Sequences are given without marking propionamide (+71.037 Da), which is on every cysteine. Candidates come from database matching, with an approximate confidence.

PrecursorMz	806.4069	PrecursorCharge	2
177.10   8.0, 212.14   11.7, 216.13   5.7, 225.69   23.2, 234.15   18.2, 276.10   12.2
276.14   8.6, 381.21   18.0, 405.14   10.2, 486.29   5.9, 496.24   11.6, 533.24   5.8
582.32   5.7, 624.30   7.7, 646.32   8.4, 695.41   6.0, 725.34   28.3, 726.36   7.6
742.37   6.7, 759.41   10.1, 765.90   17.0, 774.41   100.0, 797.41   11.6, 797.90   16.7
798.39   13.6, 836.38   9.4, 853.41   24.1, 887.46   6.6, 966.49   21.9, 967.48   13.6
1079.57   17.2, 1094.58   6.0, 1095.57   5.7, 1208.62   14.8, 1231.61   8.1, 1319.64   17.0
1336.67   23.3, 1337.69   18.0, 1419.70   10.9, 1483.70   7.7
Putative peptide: KM[Oxidation]QELLQTQDFSK
Match confidence: secure, 99%
Alternative assignments: -
Mods: oxidation on M2 | Formula: C69H114N18O24S | Precursor mass error: +1.1 ppm | Backbone bonds with an ion: 11 of 12 | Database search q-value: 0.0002 | From protein: EH domain-containing protein 1 (Ehd1, Q9WVK4) | Order taken from the database: S12-K13
Fragment annotation:
177.10   8.0 (unassigned), 212.14   11.7 (b(2)-CH4SO), 216.13   5.7 (y(2)-H2O), 225.69   23.2 (unassigned), 234.15   18.2 (y(2)), 276.10   12.2 (internal-M[Oxidation]Q)
276.14   8.6 (b(2)), 381.21   18.0 (y(3)), 405.14   10.2 (internal-M[Oxidation]QE), 486.29   5.9 (unassigned), 496.24   11.6 (y(4)), 533.24   5.8 (b(4))
582.32   5.7 (b(5)-CH4SO), 624.30   7.7 (y(5)), 646.32   8.4 (b(5)), 695.41   6.0 (b(6)-CH4SO), 725.34   28.3 (y(6)), 726.36   7.6 (unassigned)
742.37   6.7 (b(6)-NH3), 759.41   10.1 (b(6)), 765.90   17.0 (unassigned), 774.41   100.0 (prec-CH4SO^2), 797.41   11.6 (prec-H2O^2), 797.90   16.7 (prec-NH3^2)
798.39   13.6 (unassigned), 836.38   9.4 (y(7)-NH3), 853.41   24.1 (y(7)), 887.46   6.6 (b(7)), 966.49   21.9 (y(8)), 967.48   13.6 (unassigned)
1079.57   17.2 (y(9)), 1094.58   6.0 (unassigned), 1095.57   5.7 (unassigned), 1208.62   14.8 (y(10)), 1231.61   8.1 (b(10)), 1319.64   17.0 (y(11)-NH3)
1336.67   23.3 (y(11)), 1337.69   18.0 (unassigned), 1419.70   10.9 (y(12)-CH4SO), 1483.70   7.7 (y(12))

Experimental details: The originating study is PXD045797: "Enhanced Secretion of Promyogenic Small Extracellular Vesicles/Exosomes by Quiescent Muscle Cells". The sample was obtained from Mus musculus. The study asks how small extracellular vesicles (exosomes) secreted by C2C12 muscle cells differ between cell states: proliferating myoblasts, quiescent (G0) myoblasts and differentiated myotubes. Exosomes were purified by ultracentrifugation and profiled by LC-MS/MS proteomics. Peptides were produced with trypsin as the protease. The fragmentation method was HCD, and the measurements were made on Orbitrap Exploris 240.